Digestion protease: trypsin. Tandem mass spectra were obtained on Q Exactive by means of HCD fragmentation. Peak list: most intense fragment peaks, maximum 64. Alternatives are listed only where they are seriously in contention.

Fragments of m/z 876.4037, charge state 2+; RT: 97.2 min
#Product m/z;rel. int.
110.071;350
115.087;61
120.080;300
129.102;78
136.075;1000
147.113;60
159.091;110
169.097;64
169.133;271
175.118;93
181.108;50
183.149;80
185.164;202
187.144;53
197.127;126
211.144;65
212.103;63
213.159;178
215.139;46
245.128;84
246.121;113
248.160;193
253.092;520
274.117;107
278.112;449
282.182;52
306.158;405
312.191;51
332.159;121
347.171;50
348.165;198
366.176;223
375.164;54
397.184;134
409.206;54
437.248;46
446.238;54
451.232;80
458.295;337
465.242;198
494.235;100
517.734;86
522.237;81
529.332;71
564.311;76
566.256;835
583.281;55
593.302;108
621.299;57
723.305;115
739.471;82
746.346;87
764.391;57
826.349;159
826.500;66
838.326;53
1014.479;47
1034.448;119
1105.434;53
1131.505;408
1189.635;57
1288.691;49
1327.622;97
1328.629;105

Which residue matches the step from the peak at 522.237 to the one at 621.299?
The peaks are 99.062 apart, matching valine (V) with residue mass 99.068.

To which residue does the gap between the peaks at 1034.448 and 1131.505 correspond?
Gap 97.057: proline (P), residue mass 97.053.

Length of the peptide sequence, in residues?
16 residues.

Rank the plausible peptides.
GGYFPVPPVDSSQDMR
Probability: 99%

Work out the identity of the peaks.
Imm-Y 136.075, y10 2+ 566.256, b3 278.112, y10 1131.505, y2 306.158, Imm-F 120.080, int. PV-CO 169.133, int. PV 197.127, y9 1034.448, y6 723.305, a6 593.302, y12 isotope 1328.629, a5 494.235, y12 1327.622, y1 175.118, y9 2+ 517.734, int. FP 245.128, b5 522.237, b6 621.299, int. PPVD 409.206, y7 838.326

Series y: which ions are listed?
y1, y2, y6, y7, y9, y10 and y12.

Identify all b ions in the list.
b3, b5 and b6.